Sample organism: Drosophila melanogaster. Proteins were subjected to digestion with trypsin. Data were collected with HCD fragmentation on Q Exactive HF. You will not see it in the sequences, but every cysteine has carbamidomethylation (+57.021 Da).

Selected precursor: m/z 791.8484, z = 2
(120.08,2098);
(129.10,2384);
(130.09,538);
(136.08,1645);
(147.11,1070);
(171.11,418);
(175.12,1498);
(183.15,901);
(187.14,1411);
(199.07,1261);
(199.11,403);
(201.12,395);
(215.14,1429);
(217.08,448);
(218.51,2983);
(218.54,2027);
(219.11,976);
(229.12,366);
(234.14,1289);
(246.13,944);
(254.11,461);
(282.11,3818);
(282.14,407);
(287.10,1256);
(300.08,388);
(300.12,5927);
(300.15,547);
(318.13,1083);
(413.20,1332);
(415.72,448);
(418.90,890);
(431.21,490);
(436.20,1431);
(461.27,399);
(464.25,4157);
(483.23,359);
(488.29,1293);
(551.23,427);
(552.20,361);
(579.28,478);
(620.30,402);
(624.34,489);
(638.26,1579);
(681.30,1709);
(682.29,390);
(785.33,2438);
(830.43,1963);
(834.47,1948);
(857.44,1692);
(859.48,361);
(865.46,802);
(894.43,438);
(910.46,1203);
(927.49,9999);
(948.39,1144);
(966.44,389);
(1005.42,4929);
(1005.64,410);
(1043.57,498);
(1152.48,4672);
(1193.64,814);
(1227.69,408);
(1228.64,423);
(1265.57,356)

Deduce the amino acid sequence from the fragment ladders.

Since the precursor at m/z 791.8484 has charge 2+, its neutral mass is 1581.682 Da.

y ions, from the C-terminus, starting at water plus a proton (19.018):
y1 147.11: +128.09 = K
y2 234.14: +87.03 = S
y4 436.20: +202.06 = a gap that fits A + M, or D + S (order open)
y5 551.23: +115.03 = D
y6 638.26: +87.03 = S
y7 785.33: +147.07 = F
y8 948.39: +163.06 = Y
y9 1005.42: +57.03 = G
y10 1152.48: +147.06 = F
y11 1265.57: +113.09 = L/I
Delta mass, final y ion to intact peptide (MH+): 317.12 = a gap that fits M + W (order open)

b series, N-terminal residue first, counted from a proton (1.007):
b2 217.08: +216.07 = a gap that fits D + T, or E + S (order open)
b3 318.13: +101.05 = T
b4 431.21: +113.08 = L/I

Together the steps give {216.07}TLFGYFSD{202.06}SK, with each open stretch written as its mass. L = Leu or Ile.

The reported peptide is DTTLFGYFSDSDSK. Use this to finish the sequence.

- DT: calculated 216.075, observed 216.07
- SD: calculated 202.059, observed 202.06
Total: 1581.683 Da calculated, 1581.682 Da from the precursor.

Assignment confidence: 99%
Fragment ions:
147.11 y1
234.14 y2
436.20 y4
551.23 y5
638.26 y6
785.33 y7
948.39 y8
1005.42 y9
1152.48 y10
1265.57 y11
217.08 b2
318.13 b3
431.21 b4
129.10 y1-H2O
130.09 y1-NH3
199.07 b2-H2O
300.12 b3-H2O
413.20 b4-H2O
120.08 immonium F
136.08 immonium Y